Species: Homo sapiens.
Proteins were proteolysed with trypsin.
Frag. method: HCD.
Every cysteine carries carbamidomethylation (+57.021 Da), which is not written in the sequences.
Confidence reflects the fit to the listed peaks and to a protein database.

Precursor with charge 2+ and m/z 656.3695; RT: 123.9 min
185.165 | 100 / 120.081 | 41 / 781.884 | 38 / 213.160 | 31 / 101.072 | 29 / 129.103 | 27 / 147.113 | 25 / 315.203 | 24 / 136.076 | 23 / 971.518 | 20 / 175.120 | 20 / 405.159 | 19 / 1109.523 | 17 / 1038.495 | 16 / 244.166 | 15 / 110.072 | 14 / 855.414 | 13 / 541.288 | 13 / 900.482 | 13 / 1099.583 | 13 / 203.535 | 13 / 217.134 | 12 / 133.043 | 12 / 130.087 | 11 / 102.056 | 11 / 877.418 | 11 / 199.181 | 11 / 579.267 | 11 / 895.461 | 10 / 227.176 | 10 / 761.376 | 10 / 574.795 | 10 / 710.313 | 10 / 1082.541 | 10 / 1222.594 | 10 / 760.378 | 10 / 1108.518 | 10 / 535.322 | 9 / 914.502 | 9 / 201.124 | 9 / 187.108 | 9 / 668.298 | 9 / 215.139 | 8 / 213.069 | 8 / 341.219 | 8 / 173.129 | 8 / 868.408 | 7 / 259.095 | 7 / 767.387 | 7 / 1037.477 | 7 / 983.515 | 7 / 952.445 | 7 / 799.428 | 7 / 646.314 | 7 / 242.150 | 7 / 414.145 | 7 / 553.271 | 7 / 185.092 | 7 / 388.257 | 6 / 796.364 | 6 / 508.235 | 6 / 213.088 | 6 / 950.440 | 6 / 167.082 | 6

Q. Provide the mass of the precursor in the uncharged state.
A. Using (m/z − 1.00728) × 2, the mass is 1310.724 Da.

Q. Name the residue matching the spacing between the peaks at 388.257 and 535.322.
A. Gap: 147.065 | Match: phenylalanine (F) | Residue mass: 147.068

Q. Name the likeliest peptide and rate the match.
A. VIQATTYFLQK
Confidence: secure, 99%

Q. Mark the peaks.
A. imm. Q at 101.072, imm. F at 120.081, y1-H2O at 129.103, y1-NH3 at 130.087, imm. Y at 136.076, y1 at 147.113, a2 at 185.165, b2 at 213.160, b3 at 341.219, y3 at 388.257, y4 at 535.322, y9-H2O^2 at 541.288, y6 at 799.428, y7 at 900.482, y8 at 971.518, y9-NH3 at 1082.541, y9 at 1099.583

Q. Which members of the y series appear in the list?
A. y1, y3, y4, y6, y7, y8 and y9.

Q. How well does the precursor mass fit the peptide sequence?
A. theoretical_mz=656.3690; error=+0.8 ppm.